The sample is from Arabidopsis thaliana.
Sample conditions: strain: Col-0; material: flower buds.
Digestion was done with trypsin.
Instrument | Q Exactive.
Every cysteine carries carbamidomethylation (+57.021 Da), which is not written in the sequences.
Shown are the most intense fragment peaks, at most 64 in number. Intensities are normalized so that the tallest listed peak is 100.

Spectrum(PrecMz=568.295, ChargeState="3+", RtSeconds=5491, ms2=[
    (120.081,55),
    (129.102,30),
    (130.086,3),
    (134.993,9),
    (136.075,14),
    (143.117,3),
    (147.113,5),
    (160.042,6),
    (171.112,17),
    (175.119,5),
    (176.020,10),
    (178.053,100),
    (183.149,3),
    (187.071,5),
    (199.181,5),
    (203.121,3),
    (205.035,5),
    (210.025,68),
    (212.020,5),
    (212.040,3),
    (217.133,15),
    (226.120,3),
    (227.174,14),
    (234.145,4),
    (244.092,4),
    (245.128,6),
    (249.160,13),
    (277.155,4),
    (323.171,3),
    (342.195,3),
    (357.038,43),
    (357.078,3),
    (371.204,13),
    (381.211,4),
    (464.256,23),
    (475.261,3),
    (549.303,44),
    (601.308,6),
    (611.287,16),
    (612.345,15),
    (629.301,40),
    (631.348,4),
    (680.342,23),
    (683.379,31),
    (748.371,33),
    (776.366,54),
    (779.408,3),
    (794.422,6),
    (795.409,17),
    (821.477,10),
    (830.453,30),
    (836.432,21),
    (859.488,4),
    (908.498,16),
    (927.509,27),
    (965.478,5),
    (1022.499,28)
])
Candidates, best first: {"RVGDGGSFPFAGALHSK": "near certain"}
Theoretical neutral mass: 1701.8587 Da
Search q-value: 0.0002
Protein's organism: Arabidopsis thaliana
Observed mass: 1701.863 Da
Residues the ladder does not order: R1-S7, G12-L14
Annotated peaks:
m/z 120.081: b2-NH3++
m/z 129.102: y1-H2O
m/z 130.086: y1-NH3
m/z 147.113: y1
m/z 234.145: y2
m/z 342.195: y7++
m/z 371.204: y3
m/z 464.256: y9++
m/z 601.308: y12-NH3++
m/z 611.287: b7-H2O
m/z 612.345: y6
m/z 629.301: b7
m/z 683.379: y7
m/z 748.371: a8
m/z 776.366: b8
m/z 830.453: y8
m/z 927.509: y9